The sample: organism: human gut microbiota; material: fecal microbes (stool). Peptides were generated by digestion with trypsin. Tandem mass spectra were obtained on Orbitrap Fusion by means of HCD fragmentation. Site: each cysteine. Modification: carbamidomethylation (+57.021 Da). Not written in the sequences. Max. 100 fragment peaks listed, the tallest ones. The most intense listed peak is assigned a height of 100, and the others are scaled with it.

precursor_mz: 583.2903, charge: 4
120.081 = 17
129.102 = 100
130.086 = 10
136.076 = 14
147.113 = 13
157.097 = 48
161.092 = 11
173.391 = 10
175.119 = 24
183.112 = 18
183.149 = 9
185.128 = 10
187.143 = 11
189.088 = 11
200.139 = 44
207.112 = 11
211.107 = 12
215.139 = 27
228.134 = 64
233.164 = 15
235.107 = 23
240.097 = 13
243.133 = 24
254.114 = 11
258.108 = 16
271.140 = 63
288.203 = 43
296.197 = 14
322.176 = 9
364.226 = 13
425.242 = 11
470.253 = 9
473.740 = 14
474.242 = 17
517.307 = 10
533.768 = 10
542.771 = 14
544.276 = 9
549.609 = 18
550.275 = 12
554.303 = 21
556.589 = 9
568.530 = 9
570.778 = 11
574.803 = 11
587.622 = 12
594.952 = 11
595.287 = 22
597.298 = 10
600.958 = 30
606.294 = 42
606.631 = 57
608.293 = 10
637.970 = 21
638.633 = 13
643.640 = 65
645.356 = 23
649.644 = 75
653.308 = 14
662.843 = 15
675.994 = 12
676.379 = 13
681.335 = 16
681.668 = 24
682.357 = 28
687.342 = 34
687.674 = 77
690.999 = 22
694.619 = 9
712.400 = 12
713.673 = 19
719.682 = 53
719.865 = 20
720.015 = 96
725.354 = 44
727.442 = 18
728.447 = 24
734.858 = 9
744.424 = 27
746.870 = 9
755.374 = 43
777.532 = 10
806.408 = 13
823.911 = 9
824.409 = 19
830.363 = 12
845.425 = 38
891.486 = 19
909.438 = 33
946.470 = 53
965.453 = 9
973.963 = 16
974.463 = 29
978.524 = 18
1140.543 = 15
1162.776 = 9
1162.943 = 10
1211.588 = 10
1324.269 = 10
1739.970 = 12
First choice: [Carbamyl]-LNLEGNHANLAGHTYQHEIR
Est. probability: 0.85
Runners-up: anything else, 0.15
Modifications: carbamylation on the N-terminus
Elemental formula: C99H152N34O32
Precursor error: +0.4 ppm
Intensity explained: 54%
Backbone bonds with an ion: 18 of 19
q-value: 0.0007
Measured neutral mass: 2329.132 Da
Order not shown by the fragments: G12-H13
Labelled peaks:
129.102  a1
136.076  immonium Y
157.097  b1
175.119  y1
185.128  internal LA
200.139  internal NL-CO
215.139  internal LE-CO
228.134  internal NL
243.133  internal LE
254.114  b2-NH3
271.140  b2
288.203  y2
473.740  y7 2+
549.609  y14 3+
554.303  y4
570.778  y9 2+
587.622  y15 3+
597.298  y10-H2O 2+
606.294  y10 2+
606.631  y16 3+
638.633  b17 3+
649.644  y17 3+
662.843  y11 2+
682.357  y5
687.342  y18 3+
687.674  y18 3+ isotope
719.865  y12 2+
725.354  y19 3+
734.858  b14-NH3 2+
746.870  y13-NH3 2+
755.374  y13 2+
823.911  y14 2+
845.425  y6
909.438  y16 2+
946.470  y7
965.453  y17-NH3 2+
973.963  y17 2+
974.463  y17 2+ isotope
1140.543  y9
1211.588  y10